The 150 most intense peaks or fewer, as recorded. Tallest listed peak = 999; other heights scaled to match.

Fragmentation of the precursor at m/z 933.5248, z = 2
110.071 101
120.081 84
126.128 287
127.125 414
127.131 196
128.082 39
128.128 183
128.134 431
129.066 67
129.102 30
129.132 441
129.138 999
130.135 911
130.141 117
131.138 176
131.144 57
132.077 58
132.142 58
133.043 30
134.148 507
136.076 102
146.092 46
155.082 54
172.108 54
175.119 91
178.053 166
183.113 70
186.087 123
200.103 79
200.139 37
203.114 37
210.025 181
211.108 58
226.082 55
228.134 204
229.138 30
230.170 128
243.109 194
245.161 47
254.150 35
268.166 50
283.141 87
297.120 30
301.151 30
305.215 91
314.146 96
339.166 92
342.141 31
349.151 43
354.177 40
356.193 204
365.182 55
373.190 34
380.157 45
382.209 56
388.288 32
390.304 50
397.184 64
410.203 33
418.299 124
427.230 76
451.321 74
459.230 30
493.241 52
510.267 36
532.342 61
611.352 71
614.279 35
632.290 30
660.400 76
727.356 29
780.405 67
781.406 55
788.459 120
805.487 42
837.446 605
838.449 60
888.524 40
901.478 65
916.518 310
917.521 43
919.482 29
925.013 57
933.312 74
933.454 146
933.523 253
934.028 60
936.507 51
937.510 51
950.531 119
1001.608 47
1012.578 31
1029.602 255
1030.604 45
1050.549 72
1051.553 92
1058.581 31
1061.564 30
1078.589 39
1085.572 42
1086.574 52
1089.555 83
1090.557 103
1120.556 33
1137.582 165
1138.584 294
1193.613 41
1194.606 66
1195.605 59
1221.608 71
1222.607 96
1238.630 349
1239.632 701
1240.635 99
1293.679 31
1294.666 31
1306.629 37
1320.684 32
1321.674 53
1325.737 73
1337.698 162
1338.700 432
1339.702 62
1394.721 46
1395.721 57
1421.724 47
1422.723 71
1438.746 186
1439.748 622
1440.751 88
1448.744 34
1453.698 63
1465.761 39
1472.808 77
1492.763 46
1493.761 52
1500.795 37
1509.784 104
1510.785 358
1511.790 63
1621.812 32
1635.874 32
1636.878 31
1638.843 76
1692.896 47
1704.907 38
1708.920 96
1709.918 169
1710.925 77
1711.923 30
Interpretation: (+304.21)-LNQQQLPEC(+57.02)K(+304.21)
How sure: firm
Other candidates: none
Modifications: a TMTpro tag on the N-terminus, carbamidomethylation on C9 and a TMTpro tag on K10
Molecular formula: C68[13C]14H138N18[15N]4O24S
Backbone bonds with an ion: 8 of 9
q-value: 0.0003
Protein: 28S rRNA (uridine-N(3))-methyltransferase (Spout1, Q3UHX9)
Protein positions: 232-241
Taxon: Mus musculus
Precursor neutral mass: 1865.035 Da
Explained peaks:
reporter: 129.14
reporter: 130.14
y4: 837.45
reporter: 134.15
reporter: 129.13
reporter: 128.13
reporter: 127.13
b5: 916.52
reporter: 126.13
b6: 1029.60
precursor^2+: 933.52
reporter: 127.13
reporter: 128.13
reporter: 131.14
b1: 418.30
b4: 788.46
y5: 950.53
reporter: 130.14
intact tag: 305.22
b3: 660.40
y1: 451.32
y2: 611.35
b2: 532.34
y4 M+1: 838.45
precursor^2+ M+1: 934.03
reporter: 132.14
reporter: 131.14
precursor-17^2+: 925.01
a1: 390.30
a6: 1001.61
b6 M+1: 1030.60
b5 M+1: 917.52
a5: 888.52
y6: 1078.59
y9: 1448.74
b6-17: 1012.58
immonium C(cam): 133.04
y6-17: 1061.56

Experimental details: Species in the dataset: Acyrthosiphon pisum and Mus musculus. Experimental condition: material: tissue membrane protein fraction (pooled TMT mix of six tissues); tmt channels: kidney, heart, brain, liver, brown adipose tissue, white adipose tissue (2 replicates each), tissue mixture; extract: SDC-ACE enriched de-palmitoylated peptides; method: TMTpro labelling, high pH RP fractionation, Orbitrap Exploris 480, HCD; fraction: high pH fraction 05. Digestion of the proteins employed trypsin. Ions fragmented via HCD.